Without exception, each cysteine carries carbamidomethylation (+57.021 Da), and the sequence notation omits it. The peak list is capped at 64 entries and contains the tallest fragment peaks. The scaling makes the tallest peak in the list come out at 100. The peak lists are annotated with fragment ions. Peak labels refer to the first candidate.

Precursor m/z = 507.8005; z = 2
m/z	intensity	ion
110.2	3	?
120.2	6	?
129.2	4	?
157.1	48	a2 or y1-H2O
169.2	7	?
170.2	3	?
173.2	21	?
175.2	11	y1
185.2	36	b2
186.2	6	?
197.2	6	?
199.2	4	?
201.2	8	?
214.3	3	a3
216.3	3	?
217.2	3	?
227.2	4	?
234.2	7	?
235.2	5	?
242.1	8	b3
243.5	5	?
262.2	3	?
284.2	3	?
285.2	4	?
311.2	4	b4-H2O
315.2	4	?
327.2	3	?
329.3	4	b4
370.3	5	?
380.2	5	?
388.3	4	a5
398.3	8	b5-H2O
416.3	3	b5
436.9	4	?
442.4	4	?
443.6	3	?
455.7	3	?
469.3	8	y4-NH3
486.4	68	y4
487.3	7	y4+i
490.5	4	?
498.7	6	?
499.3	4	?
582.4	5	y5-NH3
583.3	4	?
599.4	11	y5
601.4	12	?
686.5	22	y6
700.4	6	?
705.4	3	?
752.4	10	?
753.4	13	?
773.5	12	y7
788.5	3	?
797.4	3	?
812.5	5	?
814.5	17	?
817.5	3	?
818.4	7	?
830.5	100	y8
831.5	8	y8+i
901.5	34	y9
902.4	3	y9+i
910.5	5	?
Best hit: LAGSSIPLTR (confident)
Modified residues: none
Elemental formula: C44H79N13O14
Theoretical neutral mass: 1013.5869 Da
Share of listed intensity explained: 63%
Bond coverage: 7 of 9
Taxon: Salmonella phage
Measured neutral mass: 1013.586 Da
Residues the ladder does not order: P7-T9

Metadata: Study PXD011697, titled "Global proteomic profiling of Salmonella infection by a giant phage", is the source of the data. Derived from Salmonella phage SPN3US. Sample details: material: cells; medium: M9CA medium with glucose. enzyme=trypsin. The measurements were made on Orbitrap Fusion Lumos. Fragment masses are of low resolution, good to about 0.5 m/z.